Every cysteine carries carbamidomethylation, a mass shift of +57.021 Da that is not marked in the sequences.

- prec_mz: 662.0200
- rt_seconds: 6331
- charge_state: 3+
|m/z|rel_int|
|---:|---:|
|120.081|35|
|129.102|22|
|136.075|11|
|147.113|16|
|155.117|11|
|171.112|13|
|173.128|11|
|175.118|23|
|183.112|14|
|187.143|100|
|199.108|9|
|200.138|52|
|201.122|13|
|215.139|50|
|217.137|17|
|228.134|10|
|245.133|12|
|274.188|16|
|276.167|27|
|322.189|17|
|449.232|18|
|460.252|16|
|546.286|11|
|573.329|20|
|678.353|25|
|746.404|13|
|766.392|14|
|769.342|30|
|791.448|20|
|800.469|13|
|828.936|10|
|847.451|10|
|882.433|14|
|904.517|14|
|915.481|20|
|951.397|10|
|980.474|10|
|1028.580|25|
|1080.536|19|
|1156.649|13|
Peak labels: 120.081 = F immonium | 769.342 = y7+ | 276.167 = y2+ | 678.353 = b6+ | 175.118 = y1+ | 791.448 = b7+ | 1080.536 = y10+ | 322.189 = b3+ | 904.517 = b8+ | 766.392 = y14-H2O++ | 882.433 = y8+
Matches:
  AHLIQDLLPTLGFSSDTR: highly likely, 90%
Theoretical neutral mass: 1983.0425 Da
Precursor error: -2.2 ppm
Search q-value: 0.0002
Source protein: F-box only protein 7 (Fbxo7, Q68FS3)
Taxon: Rattus norvegicus

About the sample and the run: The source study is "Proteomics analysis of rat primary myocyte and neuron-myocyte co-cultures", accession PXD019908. Material from Rattus norvegicus was analysed. The protease here was trypsin. Spectra from Q Exactive.